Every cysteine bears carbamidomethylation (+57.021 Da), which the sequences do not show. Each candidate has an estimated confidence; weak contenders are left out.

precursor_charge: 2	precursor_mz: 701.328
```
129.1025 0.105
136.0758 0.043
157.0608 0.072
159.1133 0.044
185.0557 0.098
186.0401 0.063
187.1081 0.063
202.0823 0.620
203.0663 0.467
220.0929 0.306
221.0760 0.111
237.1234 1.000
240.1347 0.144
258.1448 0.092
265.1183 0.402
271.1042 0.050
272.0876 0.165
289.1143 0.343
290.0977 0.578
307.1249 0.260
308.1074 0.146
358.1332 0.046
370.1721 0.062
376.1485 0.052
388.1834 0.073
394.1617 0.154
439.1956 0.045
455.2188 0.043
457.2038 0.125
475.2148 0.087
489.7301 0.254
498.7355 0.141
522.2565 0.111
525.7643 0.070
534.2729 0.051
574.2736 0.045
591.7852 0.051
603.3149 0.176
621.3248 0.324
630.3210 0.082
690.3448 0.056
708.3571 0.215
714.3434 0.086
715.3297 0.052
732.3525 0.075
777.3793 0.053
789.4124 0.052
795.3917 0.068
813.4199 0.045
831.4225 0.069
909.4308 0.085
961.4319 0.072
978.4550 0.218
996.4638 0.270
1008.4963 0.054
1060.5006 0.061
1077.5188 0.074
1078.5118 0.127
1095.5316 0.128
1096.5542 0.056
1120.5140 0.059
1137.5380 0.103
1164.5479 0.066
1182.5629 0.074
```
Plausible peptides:
  TYEKVSSNSVSNS 0.99
PTMs: none; Chemical formula: C57H92N16O25; Calculated mass: 1400.6420 Da; Explained intensity: 80%; Backbone bonds with an ion: 10 of 12; Measured neutral mass: 1400.641 Da; Order not shown by the fragments: T1-Y2, N12-S13
Peak labels:
220.0929 y2+
307.1249 y3+
1008.4963 y10+
1137.5380 y11+
265.1183 b2+
394.1617 b3+
522.2565 b4+
621.3248 b5+
708.3571 b6+
795.3917 b7+
909.4308 b8+
455.2188 b8++
996.4638 b9+
498.7355 b9++
1095.5316 b10+
1182.5629 b11+
591.7852 b11++
202.0823 y2-H2O+
203.0663 y2-NH3+
289.1143 y3-H2O+
290.0977 y3-NH3+
388.1834 y4-H2O+
475.2148 y5-H2O+
1120.5140 y11-NH3+
376.1485 b3-H2O+
603.3149 b5-H2O+
690.3448 b6-H2O+
777.3793 b7-H2O+
978.4550 b9-H2O+
489.7301 b9-H2O++
1077.5188 b10-H2O+
1078.5118 b10-NH3+
1164.5479 b11-H2O+
237.1234 a2+
159.1133 int. VS-CO
187.1081 int. VS
240.1347 int. EK-H2O
258.1448 int. EK
136.0758 immonium Y

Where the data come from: The sample: run type: standard. Precursor fragmentation: HCD. The peptides are synthetic standards.